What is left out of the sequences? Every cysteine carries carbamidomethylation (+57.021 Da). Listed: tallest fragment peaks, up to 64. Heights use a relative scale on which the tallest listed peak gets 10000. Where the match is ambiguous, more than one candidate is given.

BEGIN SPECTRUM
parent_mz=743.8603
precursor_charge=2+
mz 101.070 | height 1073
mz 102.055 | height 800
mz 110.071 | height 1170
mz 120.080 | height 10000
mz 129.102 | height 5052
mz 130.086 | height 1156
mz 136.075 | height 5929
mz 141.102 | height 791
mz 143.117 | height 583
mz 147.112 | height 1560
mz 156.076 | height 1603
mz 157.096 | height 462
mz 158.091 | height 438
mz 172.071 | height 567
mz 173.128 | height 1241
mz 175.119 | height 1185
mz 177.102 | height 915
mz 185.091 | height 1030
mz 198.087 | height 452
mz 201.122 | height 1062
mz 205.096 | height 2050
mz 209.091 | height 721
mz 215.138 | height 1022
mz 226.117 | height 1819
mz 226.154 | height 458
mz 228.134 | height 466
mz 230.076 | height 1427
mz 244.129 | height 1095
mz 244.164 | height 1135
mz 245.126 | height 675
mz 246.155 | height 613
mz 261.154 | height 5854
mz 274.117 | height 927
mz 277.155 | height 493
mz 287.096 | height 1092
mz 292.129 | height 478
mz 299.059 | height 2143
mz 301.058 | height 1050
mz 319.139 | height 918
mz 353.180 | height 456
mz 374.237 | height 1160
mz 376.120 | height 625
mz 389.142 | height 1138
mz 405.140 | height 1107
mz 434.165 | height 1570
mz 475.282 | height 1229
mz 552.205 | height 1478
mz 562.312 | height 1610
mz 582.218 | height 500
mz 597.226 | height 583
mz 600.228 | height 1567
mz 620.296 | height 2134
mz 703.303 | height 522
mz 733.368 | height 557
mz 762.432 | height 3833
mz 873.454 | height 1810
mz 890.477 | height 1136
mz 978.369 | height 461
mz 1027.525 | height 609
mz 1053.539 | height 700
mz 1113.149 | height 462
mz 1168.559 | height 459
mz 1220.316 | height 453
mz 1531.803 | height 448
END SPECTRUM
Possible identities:
#1 FGNDYQVMSAINK, 90%
Calculated monoisotopic mass: 1485.6922 Da | Intensity explained: 53% | Order taken from the database: F1-G2, Q6-A10
Identified fragments: 120.080 = F immonium; 136.075 = Y immonium; 261.154 = y_2; 129.102 = y_1-H2O; 205.096 = b_2; 873.454 = y_8-NH3; 434.165 = b_4; 147.112 = y_1; 230.076 = internal-ND; 374.237 = y_3; 130.086 = y_1-NH3; 890.477 = y_8; 244.129 = y_2-NH3; 287.096 = internal-GND; 101.070 = Q immonium; 319.139 = b_3; 177.102 = a_2; 1053.539 = y_9; 597.226 = b_5; 172.071 = internal-GN; 292.129 = internal-YQ; 228.134 = internal-QV; 1168.559 = y_10

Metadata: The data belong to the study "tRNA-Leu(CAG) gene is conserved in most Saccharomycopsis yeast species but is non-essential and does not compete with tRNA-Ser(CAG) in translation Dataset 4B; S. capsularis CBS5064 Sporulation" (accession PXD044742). Sample from Saccharomycopsis capsularis. The study asks whether the conserved tRNA-Leu(CAG) gene of Saccharomycopsis yeasts causes CUG codons to be read as leucine as well as serine, particularly in meiosis and sporulation genes. This dataset holds shotgun proteomics of sporulating Saccharomycopsis capsularis strain CBS 5064 cultures, searched for CUG-site amino acid identity. Cells scraped from sporulation plates; PreOmics iST lysis, reduction, alkylation, LysC/trypsin digestion, with or without iST fractionation; C18 nanoLC (60 or 180 min) on Q Exactive, data-dependent top-12 HCD. Sample conditions: strain: CBS 5064; material: cells; treatment: sporulation conditions; medium: YM agar; time: 24 days at 25 °C. Cleaved with trypsin. Source instrument: Q Exactive. Peaks come from MaxQuant's processed lists, in which most multiply charged fragments are given as 1+.